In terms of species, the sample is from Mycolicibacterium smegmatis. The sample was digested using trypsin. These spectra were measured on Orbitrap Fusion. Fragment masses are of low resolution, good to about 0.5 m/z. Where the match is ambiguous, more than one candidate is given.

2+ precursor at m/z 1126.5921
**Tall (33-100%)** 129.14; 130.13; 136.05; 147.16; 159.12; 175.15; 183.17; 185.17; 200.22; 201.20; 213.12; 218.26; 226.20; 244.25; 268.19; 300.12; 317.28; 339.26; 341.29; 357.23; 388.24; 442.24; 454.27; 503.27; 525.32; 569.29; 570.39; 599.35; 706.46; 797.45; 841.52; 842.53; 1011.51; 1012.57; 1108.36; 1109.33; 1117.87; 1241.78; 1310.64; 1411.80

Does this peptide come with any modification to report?
No modifications to list.

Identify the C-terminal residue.
Residue: lysine (K).

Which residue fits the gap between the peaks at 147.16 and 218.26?
A gap of 71.10 fits alanine (A), residue mass 71.04.

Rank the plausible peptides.
EARPDIDVDSVLTPAGLDAVAK
Match confidence: firm, 99%

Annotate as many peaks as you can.
  129.14 y1-H2O
  147.16 y1
  183.17 b2-H2O
  200.22 y2-H2O
  218.26 y2
  317.28 y3
  339.26 b3-H2O
  357.23 b3
  388.24 y4
  454.27 b4
  503.27 y5
  569.29 b5
  599.35 b11^2 or y6-NH3
  706.46 b13^2
  797.45 b7
  841.52 y9
  1011.51 b9
  1012.57 b9+i
  1117.87 prec-H2O^2
  1241.78 y13
  1310.64 b12
  1411.80 b13

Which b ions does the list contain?
b3, b4, b5, b7, b9, b12 and b13.

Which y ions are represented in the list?
y1, y2, y3, y4, y5, y9 and y13.

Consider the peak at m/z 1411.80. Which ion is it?
m/z 1411.80 is labelled b13, which refers to the first 13 residues (EARPDIDVDSVLT), charge 1+.

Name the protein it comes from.
Secretory lipase (MSMEI_2321, I7G6E2), residues 263 to 284; it is shared, with other genes numbering 1.